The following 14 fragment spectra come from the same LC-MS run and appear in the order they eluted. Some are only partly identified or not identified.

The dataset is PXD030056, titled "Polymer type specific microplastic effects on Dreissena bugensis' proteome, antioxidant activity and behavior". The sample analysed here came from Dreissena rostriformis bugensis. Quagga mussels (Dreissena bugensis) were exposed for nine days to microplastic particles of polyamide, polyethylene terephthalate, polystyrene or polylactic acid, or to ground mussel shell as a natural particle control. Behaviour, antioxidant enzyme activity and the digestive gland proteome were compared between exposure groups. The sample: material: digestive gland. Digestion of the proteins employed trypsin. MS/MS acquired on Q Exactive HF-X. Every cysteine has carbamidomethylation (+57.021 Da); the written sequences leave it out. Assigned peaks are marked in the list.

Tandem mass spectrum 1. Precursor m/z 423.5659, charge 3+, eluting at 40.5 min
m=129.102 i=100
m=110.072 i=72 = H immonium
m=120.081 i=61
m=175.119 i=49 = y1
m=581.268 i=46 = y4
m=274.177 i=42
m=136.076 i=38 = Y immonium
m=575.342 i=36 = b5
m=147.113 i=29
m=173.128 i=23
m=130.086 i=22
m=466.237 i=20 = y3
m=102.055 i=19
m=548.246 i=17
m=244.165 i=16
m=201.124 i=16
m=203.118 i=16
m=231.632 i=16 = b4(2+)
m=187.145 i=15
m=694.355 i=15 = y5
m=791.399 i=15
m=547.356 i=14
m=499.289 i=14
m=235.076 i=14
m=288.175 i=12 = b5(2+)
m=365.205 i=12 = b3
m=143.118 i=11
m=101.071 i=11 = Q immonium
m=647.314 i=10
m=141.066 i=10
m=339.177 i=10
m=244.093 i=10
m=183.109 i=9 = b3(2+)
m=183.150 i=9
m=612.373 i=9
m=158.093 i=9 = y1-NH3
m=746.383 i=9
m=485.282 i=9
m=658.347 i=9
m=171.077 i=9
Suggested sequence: HRAPLIDQYR
Confidence: 0.99
PTMs: none
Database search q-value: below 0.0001
Neutral mass: 1267.676 Da

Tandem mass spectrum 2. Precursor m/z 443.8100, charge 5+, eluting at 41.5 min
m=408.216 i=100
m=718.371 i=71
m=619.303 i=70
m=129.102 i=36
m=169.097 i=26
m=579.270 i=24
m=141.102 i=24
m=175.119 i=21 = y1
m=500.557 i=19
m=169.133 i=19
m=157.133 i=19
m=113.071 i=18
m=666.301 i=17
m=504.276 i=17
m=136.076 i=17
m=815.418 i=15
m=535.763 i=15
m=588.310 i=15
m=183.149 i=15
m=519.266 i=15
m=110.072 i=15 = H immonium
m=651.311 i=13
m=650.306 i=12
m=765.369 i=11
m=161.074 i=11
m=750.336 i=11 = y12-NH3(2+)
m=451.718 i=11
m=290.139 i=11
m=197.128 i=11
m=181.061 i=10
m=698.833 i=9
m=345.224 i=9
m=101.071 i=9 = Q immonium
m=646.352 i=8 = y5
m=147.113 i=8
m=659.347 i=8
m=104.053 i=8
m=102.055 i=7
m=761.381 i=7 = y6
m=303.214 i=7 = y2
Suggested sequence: GGTCIPIQCDHSKDDDIKR
Confidence: 0.60
Neutral mass: 2214.014 Da

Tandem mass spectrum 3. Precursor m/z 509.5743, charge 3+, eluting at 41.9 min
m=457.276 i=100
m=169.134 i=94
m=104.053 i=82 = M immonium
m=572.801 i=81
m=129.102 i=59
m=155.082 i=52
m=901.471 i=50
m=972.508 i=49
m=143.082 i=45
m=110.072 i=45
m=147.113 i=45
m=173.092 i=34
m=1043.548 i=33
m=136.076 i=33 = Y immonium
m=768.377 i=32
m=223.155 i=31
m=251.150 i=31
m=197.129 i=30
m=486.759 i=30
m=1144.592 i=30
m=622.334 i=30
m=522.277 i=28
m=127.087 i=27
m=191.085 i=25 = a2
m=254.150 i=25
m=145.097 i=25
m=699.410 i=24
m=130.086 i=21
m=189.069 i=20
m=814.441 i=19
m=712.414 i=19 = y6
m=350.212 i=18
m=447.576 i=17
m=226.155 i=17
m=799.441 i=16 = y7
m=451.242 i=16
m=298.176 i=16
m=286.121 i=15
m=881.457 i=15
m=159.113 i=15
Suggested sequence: SMSVYCSPNKPTR
Confidence: 0.60
Neutral mass: 1525.701 Da

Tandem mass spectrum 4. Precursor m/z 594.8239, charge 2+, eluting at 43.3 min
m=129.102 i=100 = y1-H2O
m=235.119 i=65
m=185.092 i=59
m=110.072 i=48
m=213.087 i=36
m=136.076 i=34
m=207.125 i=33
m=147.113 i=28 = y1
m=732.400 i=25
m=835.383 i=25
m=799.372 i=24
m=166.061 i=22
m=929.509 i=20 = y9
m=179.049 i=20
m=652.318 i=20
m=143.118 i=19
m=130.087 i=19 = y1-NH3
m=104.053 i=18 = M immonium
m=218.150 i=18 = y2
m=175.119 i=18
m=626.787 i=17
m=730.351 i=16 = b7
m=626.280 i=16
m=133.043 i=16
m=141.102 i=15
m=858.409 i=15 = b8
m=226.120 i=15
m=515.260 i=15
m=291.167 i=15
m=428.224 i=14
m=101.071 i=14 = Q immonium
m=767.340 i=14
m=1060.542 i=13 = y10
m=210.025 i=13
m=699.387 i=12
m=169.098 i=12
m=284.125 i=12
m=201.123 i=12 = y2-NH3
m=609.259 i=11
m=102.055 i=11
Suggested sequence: KMGDQAVQLAK
Confidence: 0.99
PTMs: none
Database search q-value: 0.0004
Neutral mass: 1187.633 Da
Likely also present: DPAGMPHPDGNKDLYDHSHGSK, charge 4, m/z 594.52; its peaks: 213.087 -> b2, 284.125 -> b3, 291.167 -> y3, 428.224 -> y4, 515.260 -> y5, 652.318 -> y6, 767.340 -> y7

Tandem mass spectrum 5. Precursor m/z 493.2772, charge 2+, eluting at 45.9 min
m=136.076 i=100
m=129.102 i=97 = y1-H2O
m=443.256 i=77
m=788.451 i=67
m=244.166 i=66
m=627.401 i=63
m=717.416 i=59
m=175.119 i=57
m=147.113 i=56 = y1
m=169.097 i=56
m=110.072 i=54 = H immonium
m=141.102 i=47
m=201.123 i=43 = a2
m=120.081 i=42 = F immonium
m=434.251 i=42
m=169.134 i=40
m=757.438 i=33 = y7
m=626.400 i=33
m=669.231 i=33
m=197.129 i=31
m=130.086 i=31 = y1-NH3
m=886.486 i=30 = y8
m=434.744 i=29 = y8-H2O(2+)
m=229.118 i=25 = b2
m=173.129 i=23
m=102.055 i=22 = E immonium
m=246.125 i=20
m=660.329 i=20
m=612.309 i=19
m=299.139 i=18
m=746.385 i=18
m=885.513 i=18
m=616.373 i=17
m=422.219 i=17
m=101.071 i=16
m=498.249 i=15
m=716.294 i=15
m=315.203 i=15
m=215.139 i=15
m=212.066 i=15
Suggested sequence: VEAAHAFLK
Confidence: 0.90
PTMs: none
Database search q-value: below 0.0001
Neutral mass: 984.540 Da

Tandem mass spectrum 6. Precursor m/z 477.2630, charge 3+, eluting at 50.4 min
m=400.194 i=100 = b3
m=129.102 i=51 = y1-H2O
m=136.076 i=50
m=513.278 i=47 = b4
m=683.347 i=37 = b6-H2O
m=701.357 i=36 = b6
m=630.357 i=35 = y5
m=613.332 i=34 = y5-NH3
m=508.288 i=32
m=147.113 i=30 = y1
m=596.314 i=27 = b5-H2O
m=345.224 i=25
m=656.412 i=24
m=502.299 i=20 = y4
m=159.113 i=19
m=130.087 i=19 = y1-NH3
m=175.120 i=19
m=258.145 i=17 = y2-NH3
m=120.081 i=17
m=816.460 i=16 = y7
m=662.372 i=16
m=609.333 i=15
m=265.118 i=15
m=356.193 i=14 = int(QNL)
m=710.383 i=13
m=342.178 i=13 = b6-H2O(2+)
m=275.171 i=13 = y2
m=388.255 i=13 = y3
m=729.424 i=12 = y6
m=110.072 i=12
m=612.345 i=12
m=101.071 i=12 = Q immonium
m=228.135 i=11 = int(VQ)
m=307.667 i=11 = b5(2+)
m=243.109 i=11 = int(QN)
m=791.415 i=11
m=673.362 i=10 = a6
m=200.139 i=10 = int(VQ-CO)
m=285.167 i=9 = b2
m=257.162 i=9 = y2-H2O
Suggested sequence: RQDLTSVQNLQK
Confidence: 0.99
PTMs: none
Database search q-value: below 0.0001
Neutral mass: 1428.767 Da

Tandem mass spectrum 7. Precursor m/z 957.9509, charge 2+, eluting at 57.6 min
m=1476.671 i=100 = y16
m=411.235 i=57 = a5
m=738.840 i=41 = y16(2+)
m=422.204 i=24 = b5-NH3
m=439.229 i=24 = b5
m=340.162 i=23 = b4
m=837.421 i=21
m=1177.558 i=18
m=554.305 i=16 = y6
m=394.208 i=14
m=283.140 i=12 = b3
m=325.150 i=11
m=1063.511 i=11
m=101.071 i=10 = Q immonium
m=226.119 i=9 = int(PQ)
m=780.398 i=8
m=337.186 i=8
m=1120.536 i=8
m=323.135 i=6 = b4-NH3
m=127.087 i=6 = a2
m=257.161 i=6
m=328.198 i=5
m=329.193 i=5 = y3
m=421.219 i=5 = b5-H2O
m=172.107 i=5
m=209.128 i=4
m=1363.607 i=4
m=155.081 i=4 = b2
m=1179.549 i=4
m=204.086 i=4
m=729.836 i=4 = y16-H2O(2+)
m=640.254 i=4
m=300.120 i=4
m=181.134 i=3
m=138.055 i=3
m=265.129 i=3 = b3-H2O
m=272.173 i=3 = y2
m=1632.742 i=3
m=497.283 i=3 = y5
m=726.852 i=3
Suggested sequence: GPQGVPGESGPEGPDGPAGPR
Confidence: 0.90
PTMs: none
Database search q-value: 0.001
Neutral mass: 1913.887 Da

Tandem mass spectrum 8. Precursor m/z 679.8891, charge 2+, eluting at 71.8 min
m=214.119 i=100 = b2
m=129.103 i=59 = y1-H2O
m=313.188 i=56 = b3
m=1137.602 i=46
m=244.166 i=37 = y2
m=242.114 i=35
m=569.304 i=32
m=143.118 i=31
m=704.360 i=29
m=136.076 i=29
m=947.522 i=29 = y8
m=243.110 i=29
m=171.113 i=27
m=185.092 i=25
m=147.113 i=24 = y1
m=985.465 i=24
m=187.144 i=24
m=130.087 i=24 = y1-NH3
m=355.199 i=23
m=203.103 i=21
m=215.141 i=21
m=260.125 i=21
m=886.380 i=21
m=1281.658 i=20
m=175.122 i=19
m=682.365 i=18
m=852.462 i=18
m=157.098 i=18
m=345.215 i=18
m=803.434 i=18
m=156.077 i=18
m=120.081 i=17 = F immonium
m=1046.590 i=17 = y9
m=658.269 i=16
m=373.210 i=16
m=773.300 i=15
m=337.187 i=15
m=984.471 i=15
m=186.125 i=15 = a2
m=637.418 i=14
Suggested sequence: VNVVFADKEIPK
Confidence: 0.85
PTMs: none
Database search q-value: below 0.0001
Neutral mass: 1357.764 Da

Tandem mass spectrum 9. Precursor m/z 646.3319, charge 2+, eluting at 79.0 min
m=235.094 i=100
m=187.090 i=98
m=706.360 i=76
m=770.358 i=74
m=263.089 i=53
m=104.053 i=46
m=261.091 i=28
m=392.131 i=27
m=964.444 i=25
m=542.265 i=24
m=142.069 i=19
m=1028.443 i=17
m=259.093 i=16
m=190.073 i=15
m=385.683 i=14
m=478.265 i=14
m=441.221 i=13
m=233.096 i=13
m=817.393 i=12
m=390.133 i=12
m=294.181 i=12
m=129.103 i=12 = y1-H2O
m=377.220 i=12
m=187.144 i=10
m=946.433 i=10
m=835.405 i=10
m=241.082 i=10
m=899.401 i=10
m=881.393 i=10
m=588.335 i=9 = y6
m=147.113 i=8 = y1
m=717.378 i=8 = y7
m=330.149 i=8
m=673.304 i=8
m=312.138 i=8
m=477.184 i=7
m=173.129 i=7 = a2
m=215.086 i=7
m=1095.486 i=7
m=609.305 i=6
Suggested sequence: LSSTWEGIEAAK
Confidence: 0.90
PTMs: none
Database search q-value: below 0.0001
Neutral mass: 1290.649 Da
Likely also present: MMEEPMTM[Oxidation]FK, charge 2, m/z 645.76; its peaks: 263.089 -> b2, 294.181 -> y2, 392.131 -> b3, 542.265 -> y4, 673.304 -> y5, 770.358 -> y6, 899.401 -> y7, 1028.443 -> y8

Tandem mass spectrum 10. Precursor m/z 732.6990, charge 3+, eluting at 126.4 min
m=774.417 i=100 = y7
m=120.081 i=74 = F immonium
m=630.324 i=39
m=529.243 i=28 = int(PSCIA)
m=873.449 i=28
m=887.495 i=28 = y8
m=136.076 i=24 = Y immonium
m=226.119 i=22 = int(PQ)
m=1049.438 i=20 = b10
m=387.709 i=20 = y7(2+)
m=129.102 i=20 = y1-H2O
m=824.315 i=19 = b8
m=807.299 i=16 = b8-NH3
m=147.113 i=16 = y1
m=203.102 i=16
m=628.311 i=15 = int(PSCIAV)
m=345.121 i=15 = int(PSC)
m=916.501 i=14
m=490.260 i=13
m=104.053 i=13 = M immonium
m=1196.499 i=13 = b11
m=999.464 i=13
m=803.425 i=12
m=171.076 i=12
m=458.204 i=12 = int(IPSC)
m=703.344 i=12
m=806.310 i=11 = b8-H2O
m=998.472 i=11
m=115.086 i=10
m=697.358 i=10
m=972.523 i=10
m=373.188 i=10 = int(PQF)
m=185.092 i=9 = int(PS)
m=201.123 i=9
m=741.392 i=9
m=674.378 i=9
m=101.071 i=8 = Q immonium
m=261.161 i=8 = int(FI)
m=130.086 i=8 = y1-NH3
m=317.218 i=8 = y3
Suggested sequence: MGYAGNTEPQFIIPSCIAVK
Confidence: 0.90
PTMs: only the fixed ones
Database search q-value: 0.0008
Neutral mass: 2195.075 Da

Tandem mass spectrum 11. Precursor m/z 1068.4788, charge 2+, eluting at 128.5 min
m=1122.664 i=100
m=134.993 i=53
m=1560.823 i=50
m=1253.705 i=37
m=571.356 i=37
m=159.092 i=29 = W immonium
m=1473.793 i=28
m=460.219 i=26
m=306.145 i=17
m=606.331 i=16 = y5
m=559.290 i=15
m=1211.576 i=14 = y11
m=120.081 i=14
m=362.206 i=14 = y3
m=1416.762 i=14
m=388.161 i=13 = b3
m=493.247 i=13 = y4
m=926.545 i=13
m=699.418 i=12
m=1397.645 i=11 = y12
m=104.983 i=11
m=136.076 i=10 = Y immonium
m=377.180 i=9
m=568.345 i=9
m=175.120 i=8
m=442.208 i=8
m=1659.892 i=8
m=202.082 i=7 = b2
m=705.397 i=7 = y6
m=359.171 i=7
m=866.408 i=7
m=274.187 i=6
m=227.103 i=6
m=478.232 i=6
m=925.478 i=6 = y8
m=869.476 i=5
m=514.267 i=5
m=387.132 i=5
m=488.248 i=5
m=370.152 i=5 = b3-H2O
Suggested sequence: NSWSTYWGNDGYVLMSQK
Confidence: 0.99
PTMs: none
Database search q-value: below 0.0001
Neutral mass: 2134.943 Da

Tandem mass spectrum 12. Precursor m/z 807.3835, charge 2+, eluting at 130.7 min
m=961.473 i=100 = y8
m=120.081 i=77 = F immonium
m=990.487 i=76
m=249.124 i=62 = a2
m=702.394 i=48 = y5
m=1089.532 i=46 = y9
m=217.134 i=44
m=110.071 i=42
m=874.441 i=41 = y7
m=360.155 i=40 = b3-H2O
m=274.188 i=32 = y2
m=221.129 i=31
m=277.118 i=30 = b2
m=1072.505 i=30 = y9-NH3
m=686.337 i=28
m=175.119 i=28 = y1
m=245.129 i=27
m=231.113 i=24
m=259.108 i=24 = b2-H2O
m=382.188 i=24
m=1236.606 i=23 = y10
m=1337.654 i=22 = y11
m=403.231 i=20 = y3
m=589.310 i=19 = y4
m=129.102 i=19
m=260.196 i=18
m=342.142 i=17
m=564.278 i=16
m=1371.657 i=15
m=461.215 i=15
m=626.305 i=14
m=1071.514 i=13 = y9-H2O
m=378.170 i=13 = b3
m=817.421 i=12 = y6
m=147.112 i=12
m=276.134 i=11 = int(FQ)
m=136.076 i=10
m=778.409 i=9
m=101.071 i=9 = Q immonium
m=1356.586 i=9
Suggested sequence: EFTFQSGDLWEVR
Confidence: 0.99
PTMs: none
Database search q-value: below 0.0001
Neutral mass: 1612.752 Da

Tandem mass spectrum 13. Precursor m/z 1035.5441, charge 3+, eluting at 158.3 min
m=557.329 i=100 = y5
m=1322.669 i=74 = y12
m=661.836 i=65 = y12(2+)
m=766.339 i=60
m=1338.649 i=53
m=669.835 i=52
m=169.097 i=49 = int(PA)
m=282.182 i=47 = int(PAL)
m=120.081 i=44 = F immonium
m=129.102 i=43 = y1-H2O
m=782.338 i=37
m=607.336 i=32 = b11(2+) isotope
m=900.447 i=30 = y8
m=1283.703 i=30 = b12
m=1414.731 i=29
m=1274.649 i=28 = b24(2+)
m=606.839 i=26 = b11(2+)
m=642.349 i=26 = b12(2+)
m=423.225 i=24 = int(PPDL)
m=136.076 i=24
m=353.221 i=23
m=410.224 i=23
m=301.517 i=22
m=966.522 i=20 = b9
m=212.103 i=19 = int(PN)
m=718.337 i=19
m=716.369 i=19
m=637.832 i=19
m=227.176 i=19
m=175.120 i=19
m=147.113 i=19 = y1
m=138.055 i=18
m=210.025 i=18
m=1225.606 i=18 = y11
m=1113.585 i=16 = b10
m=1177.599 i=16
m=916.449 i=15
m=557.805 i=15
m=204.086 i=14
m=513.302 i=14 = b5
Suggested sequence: KLVGDPNLEFVAM[Oxidation]PALAPPDLPMDPELAK
Confidence: 0.65
Also possible: KLVGDPNLEFVAMPALAPPDLPM[Oxidation]DPELAK 0.25
Neutral mass: 3103.610 Da

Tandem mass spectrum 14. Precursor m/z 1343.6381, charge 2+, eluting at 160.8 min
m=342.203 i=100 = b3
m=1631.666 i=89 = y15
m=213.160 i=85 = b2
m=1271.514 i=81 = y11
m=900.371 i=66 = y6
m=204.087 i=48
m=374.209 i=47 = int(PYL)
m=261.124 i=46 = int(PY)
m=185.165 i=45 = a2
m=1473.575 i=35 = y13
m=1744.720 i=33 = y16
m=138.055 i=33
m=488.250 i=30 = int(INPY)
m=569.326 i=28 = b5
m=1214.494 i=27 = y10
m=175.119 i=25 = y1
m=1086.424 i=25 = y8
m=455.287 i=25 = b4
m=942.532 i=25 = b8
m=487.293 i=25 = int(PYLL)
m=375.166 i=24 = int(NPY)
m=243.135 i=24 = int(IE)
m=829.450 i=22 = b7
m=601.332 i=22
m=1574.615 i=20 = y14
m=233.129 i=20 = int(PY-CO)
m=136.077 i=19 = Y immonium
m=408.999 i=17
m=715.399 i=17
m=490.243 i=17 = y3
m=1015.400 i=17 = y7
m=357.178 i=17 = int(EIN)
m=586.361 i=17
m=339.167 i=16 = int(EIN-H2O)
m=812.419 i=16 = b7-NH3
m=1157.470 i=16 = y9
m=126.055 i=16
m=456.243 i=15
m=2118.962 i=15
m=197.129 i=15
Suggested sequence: VIEINPYLLGTMAGGAADCSYWER
Confidence: 0.99
PTMs: only the fixed ones
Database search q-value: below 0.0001
Neutral mass: 2685.262 Da